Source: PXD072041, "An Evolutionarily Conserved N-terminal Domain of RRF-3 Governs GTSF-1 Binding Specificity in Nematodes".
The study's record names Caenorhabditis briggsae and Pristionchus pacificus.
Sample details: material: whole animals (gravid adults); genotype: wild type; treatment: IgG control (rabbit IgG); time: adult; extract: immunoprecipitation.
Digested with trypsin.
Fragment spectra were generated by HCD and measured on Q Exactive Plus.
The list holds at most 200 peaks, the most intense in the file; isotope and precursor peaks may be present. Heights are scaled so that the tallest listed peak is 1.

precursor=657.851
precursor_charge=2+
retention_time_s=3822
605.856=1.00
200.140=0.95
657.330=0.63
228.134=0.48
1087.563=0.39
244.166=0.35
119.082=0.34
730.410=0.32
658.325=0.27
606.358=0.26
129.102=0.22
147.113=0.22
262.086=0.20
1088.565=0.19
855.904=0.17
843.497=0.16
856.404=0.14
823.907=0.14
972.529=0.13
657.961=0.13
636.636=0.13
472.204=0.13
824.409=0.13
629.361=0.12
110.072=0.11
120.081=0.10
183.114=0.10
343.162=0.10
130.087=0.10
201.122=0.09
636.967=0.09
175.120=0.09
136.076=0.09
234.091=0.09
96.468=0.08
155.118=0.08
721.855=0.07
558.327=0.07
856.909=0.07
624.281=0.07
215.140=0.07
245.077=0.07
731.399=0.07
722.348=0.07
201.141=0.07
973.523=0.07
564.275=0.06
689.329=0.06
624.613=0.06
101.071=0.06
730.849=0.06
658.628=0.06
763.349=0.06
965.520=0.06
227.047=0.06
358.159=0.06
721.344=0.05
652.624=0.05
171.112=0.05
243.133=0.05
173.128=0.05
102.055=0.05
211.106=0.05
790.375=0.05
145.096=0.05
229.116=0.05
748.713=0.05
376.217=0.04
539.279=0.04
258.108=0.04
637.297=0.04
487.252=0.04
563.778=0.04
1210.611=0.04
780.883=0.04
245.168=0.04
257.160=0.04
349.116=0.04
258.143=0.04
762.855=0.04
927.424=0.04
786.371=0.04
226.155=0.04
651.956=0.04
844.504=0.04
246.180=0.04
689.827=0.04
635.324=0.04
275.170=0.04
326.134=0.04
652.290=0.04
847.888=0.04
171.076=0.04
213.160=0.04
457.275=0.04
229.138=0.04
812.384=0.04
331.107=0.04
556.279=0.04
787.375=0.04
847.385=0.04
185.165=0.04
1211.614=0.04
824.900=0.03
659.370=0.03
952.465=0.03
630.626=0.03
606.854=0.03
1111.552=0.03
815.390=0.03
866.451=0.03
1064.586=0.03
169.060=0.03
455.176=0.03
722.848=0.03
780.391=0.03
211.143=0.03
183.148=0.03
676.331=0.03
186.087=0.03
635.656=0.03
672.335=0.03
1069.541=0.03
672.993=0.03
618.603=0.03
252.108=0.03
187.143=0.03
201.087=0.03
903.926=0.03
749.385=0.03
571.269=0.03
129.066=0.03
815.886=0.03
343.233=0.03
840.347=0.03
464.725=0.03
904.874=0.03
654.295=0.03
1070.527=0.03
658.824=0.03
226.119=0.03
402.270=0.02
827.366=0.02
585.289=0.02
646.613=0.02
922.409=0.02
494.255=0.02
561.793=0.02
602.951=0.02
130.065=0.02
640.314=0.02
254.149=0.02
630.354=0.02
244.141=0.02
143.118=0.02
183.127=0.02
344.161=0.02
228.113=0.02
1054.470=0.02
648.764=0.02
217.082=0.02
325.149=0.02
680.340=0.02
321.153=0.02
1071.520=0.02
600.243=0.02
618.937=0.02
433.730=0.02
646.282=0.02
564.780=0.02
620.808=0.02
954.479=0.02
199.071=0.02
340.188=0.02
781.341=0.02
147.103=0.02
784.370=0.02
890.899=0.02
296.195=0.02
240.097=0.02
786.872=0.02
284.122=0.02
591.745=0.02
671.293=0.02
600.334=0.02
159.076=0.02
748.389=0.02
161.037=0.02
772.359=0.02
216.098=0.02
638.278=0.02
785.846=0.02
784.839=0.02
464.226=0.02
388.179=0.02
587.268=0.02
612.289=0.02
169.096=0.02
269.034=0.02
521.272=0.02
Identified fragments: 147.11 y1; 244.17 y2; 343.23 y3; 457.28 y4; 558.33 y5; 629.36 y6; 730.41 y7; 843.50 y8; 972.53 y9; 1087.56 y10; 228.13 b2; 343.16 b3; 472.20 b4; 585.29 b5; 129.10 y1-H2O; 130.09 y1-NH3; 226.16 y2-H2O; 1070.53 y10-NH3; 211.11 b2-NH3; 325.15 b3-H2O; 326.13 b3-NH3; 455.18 b4-NH3; 200.14 a2; 358.16 internal-LDE; 102.06 imm E; 201.14 a2 13C; 229.14 b2 13C; 245.17 y2 13C; 844.50 y8 13C; 973.52 y9 13C; 1088.57 y10 13C
Possible peptides:
#1 NLDELTATNVPK 0.99
PTMs: none | Molecular formula: C56H95N15O21 | Calculated mass: 1313.6827 Da | Share of listed intensity explained: 33% | Bonds covered: 10 of 11 | Protein match: DnaJ homolog subfamily B member 13 (WBGene00092432, A0A2A6B720) | Organism: Pristionchus pacificus | Measured neutral mass: 1313.687 Da | Order taken from the database: N1-L2